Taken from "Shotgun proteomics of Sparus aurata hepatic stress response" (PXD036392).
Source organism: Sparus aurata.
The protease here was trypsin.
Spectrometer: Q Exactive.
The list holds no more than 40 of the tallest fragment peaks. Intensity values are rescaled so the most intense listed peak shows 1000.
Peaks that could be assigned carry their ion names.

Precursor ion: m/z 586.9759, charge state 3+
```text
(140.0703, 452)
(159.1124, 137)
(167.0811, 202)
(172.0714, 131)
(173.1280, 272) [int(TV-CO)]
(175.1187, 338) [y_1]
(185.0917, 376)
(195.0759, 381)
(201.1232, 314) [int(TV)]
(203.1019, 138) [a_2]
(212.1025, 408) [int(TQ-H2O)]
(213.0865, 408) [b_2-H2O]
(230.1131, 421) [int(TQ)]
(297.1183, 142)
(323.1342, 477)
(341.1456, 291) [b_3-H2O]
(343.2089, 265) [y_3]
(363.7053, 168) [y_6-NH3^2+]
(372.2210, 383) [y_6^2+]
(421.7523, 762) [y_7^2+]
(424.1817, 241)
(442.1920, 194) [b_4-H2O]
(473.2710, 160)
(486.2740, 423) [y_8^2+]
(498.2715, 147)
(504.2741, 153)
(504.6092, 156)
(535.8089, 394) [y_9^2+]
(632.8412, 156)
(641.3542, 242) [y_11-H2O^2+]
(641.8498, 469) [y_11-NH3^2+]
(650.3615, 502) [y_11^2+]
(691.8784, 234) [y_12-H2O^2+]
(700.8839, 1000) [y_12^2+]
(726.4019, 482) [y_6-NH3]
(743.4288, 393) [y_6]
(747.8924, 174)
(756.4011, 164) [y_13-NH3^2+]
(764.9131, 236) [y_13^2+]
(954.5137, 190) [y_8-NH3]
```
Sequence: ETQTQTVEVPFRPAR
Chance of being right: 99%
Calculated mass: 1757.9060 Da
Mass error: -0.1 ppm
Share of listed intensity explained: 72%
Backbone bonds with an ion: 9 of 14
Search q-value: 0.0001
Protein match: Cytoplasmic aconitate hydratase (ACO1, A0A671UBX0)
Organism: Sparus aurata
Neutral mass: 1757.906 Da
Order taken from the database: E1-T2, Q5-T6, P10-R12, P13-A14